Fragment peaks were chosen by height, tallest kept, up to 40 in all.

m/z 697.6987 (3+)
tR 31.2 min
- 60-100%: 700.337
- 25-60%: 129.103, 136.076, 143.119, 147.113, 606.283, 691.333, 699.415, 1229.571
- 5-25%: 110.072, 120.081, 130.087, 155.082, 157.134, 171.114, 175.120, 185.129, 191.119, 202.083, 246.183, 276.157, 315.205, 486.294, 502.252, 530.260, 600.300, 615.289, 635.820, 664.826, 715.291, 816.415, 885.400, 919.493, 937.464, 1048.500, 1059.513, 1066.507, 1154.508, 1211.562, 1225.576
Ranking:
- KIGGAPPPSGGLPGTLNSDEAR 55%
Precursor neutral mass: 2090.074 Da
Fragment matches: 175.120 [y1]; 1059.513 [y10]; 530.260 [y10^2]; 919.493 [b11]

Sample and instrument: Proteins were digested with trypsin. Fragmentation mode: HCD.